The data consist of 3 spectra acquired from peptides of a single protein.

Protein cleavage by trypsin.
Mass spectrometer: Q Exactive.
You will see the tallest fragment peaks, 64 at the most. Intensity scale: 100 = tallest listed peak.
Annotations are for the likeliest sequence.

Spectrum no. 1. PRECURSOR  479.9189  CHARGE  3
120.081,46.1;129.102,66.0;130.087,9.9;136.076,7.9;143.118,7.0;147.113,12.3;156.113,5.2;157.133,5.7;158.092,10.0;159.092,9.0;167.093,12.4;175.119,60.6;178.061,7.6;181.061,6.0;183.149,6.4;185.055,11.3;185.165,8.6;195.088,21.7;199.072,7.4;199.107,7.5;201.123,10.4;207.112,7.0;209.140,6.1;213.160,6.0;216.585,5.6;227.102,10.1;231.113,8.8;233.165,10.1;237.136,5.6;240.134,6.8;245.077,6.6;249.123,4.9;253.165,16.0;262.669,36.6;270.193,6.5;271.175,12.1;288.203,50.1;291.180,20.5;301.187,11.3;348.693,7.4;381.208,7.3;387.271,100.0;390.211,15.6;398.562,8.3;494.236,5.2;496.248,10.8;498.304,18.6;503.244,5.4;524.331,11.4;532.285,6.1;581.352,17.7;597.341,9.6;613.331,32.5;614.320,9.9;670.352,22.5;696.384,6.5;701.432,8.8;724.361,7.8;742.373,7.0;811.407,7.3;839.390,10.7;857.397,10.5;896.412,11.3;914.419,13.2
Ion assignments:
| m/z | ion |
|---|---|
| 175.119 | y1+ +R |
| 288.203 | y2+ +L |
| 387.271 | y3+ +V |
| 524.331 | y4+ +H |
| 262.669 | y4++ |
| 581.352 | y5+ +G |
| 291.180 | y5++ |
| 696.384 | y6+ +D |
| 348.693 | y6++ |
| 811.407 | y7+ +D |
| 597.341 | y10++ +IRI |
| 398.562 | y10+++ |
| 245.077 | b2+ +ED |
| 742.373 | b6+ |
| 857.397 | b7+ +D |
| 914.419 | b8+ +G |
| 158.092 | y1-NH3+ |
| 270.193 | y2-H2O+ |
| 271.175 | y2-NH3+ |
| 532.285 | y9-NH3++ |
| 496.248 | b4-H2O+ |
| 249.123 | b4-NH3++ |
| 724.361 | b6-H2O+ |
| 839.390 | b7-H2O+ |
| 896.412 | b8-H2O+ |
| 167.093 | GH-CO internal |
| 185.165 | VL-CO internal |
| 195.088 | GH internal |
| 209.140 | HV-CO internal |
| 213.160 | VL internal |
| 237.136 | HV internal |
| 498.304 | DIRI internal |
Candidate: EDIRIDDGHVLR [near certain]

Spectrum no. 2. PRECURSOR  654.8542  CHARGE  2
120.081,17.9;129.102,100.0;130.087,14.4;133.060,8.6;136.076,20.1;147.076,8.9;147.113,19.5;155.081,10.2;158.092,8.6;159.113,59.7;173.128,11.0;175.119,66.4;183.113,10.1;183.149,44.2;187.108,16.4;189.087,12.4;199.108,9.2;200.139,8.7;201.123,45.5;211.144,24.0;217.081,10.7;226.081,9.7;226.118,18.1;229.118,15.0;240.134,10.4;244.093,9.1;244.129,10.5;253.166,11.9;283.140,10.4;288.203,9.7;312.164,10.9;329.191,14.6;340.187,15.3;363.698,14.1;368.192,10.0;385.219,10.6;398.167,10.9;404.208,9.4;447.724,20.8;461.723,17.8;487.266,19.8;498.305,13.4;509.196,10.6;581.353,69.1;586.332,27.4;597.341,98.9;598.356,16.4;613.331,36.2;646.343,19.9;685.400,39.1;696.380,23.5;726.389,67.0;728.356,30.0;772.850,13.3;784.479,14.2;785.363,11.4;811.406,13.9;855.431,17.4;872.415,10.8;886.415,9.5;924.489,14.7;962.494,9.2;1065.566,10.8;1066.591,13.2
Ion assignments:
| m/z | ion |
|---|---|
| 175.119 | y1+ +R |
| 288.203 | y2+ +L |
| 581.353 | y5+ +GHV |
| 696.380 | y6+ +D |
| 811.406 | y7+ +D |
| 924.489 | y8+ +I |
| 597.341 | y10++ +IR |
| 229.118 | b2+ +DI |
| 385.219 | b3+ +R |
| 498.305 | b4+ +I |
| 613.331 | b5+ +D |
| 728.356 | b6+ +D |
| 461.723 | b8++ +GH |
| 158.092 | y1-NH3+ |
| 368.192 | b3-NH3+ |
| 201.123 | a2+ |
| 646.343 | prec-NH3++ |
Candidate: DIRIDDGHVLR [near certain]

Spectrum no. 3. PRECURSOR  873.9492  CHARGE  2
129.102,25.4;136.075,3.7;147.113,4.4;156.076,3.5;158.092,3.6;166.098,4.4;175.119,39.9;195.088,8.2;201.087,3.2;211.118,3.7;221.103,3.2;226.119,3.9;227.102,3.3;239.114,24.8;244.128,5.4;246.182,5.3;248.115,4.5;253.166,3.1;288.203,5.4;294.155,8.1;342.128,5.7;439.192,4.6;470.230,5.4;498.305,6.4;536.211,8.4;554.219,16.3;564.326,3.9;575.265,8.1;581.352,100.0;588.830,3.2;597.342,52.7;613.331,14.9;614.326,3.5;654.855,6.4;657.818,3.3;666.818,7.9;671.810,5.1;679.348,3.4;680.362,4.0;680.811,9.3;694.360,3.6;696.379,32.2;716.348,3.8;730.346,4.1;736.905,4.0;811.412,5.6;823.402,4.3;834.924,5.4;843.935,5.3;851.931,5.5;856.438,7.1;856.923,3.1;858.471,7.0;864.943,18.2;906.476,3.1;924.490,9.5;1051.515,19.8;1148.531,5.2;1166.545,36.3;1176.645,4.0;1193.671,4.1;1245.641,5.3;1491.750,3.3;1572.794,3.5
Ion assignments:
| m/z | ion |
|---|---|
| 175.119 | y1+ +R |
| 288.203 | y2+ +L |
| 581.352 | y5+ +GHV |
| 696.379 | y6+ +D |
| 811.412 | y7+ +D |
| 924.490 | y8+ +I |
| 1193.671 | y10+ +IR |
| 597.342 | y10++ |
| 654.855 | y11++ +D |
| 239.114 | b2+ +HT |
| 439.192 | b4+ +AE |
| 554.219 | b5+ +D |
| 823.402 | b7+ +IR |
| 1051.515 | b9+ +ID |
| 1166.545 | b10+ +D |
| 680.811 | b12++ +GH |
| 730.346 | b13++ +V |
| 158.092 | y1-NH3+ |
| 564.326 | y5-NH3+ |
| 679.348 | y6-NH3+ |
| 906.476 | y8-H2O+ |
| 1176.645 | y10-NH3+ |
| 588.830 | y10-NH3++ |
| 1491.750 | y13-NH3+ |
| 221.103 | b2-H2O+ |
| 536.211 | b5-H2O+ |
| 1148.531 | b10-H2O+ |
| 575.265 | b10-NH3++ |
| 671.810 | b12-H2O++ |
| 211.118 | a2+ |
| 864.943 | prec-H2O++ |
| 195.088 | GH internal |
| 201.087 | AE internal |
| 294.155 | GHV internal |
| 498.305 | DIRI internal |
Candidate: HTAEDIRIDDGHVLR [near certain]

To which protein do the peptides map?
Cyanovirin-N domain-containing protein (AA0117_g3940, A0A4Q4NM24, Alternaria alternata).

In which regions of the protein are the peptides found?
HTAEDIRIDDGHVLR (5-19), EDIRIDDGHVLR (8-19), DIRIDDGHVLR (9-19).

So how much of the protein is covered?
Together they cover 15 out of 106 residues (14%).